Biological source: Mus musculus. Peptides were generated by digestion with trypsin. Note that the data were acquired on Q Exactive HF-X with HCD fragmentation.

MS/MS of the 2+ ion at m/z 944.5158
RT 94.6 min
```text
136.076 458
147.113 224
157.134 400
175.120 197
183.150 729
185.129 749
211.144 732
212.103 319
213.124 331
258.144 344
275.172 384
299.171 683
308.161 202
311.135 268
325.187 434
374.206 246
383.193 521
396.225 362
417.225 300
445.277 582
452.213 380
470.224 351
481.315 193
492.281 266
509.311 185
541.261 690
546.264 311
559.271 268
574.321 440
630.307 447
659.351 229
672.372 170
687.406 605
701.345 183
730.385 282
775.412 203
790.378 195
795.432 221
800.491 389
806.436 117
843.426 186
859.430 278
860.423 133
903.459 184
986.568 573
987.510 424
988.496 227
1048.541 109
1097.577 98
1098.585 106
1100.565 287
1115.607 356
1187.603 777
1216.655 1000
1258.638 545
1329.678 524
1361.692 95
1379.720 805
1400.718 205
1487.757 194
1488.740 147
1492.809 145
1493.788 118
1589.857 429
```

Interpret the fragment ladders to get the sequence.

Charge 2+ and m/z 944.5158 put the neutral mass of the precursor at 1887.017 Da.

y ladder, starting at 19.018 for water plus a proton, read from the C-terminus:
y1 147.113: +128.095 = K
y2 275.172: +128.059 = Q
y4 445.277: +170.105 = a gap (could be A + V, or G + L/I, in either order)
y5 574.321: +129.044 = E
y6 687.406: +113.085 = L/I
y7 800.491: +113.085 = L/I
y8 986.568: +186.077 = W
y9 1115.607: +129.039 = E
y10 1216.655: +101.048 = T
y11 1379.720: +163.065 = Y
y12 1492.809: +113.089 = L/I
y13 1589.857: +97.048 = P
Last y ion to MH+: 298.17 = an unassigned stretch

b series (read from the N-terminus; start 1.007, a proton):
b2 185.129: +184.122 = a gap (could be A + L/I, in either order)
b3 299.171: +114.042 = N
b4 396.225: +97.054 = P
b5 509.311: +113.086 = L/I
b6 672.372: +163.061 = Y

So far the sequence reads (184.122 Da)NPLYTEWLLE(170.105 Da)QK, with masses in place of the unread parts. Any L could be I.

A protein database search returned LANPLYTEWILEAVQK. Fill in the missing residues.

The gap of 184.122 is LA, calculated 184.121.
The gap of 170.105 is AV, calculated 170.106.
The whole peptide comes to 1887.014 Da, against 1887.017 measured.

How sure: 99%
Peak annotations:
mz,ion
136.076,Imm-Y
147.113,y1
157.134,a2
183.150,int(PL-CO)
185.129,b2
211.144,int(PL)
212.103,int(NP)
258.144,y2-NH3
275.172,y2
299.171,b3
325.187,int(NPL)
374.206,int(PLY)
396.225,b4
445.277,y4
481.315,a5
492.281,b5-NH3
509.311,b5
574.321,y5
672.372,b6
687.406,y6
790.378,int(PLYTEW)
795.432,y13(2+)
800.491,y7
986.568,y8
1098.585,y9-NH3
1115.607,y9
1216.655,y10
1379.720,y11
1492.809,y12
1589.857,y13